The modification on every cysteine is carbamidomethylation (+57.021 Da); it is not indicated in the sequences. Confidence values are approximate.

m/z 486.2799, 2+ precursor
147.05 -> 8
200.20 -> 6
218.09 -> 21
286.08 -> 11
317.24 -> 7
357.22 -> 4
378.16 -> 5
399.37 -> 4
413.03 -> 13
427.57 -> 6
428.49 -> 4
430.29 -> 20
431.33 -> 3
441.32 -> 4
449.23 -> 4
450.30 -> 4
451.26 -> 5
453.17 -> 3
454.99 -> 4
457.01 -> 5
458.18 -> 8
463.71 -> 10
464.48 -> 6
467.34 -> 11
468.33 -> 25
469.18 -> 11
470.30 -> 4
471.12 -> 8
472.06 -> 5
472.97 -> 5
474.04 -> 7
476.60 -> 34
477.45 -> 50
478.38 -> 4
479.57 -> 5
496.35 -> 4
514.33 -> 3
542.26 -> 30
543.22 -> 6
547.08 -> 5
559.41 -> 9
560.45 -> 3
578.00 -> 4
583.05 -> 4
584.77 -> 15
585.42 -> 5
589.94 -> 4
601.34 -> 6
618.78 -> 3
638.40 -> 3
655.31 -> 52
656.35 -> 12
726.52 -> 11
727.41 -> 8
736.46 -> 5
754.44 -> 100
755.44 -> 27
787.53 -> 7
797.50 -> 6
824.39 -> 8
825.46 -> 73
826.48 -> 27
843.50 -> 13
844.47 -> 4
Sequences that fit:
1. [+27.9949]-RVEELVAK, 0.85
2. other, 0.15
Elemental formula: C42H74N12O14; Cleavages seen: 6 of 7; Neutral mass: 970.545 Da
Fragment ions: 147.05 = y(1)+ | 218.09 = y(2)+ | 317.24 = y(3)+ | 430.29 = y(4)+ | 559.41 = y(5)+ | 787.53 = y(7)+ | 542.26 = b(4)+ | 655.31 = b(5)+ | 754.44 = b(6)+ | 825.46 = b(7)+ | 200.20 = y(2)-H2O+ | 638.40 = b(5)-NH3+ | 736.46 = b(6)-H2O+ | 477.45 = parent-H2O++ | 431.33 = y(4)+ isotope | 543.22 = b(4)+ isotope | 560.45 = y(5)+ isotope | 656.35 = b(5)+ isotope | 755.44 = b(6)+ isotope | 826.48 = b(7)+ isotope

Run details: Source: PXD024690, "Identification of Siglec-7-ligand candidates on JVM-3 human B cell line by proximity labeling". Sample organism: Homo sapiens. The digest was prepared with trypsin. Data were collected with CID fragmentation on LTQ Orbitrap Elite. Fragment masses are of low resolution, good to about 0.5 m/z.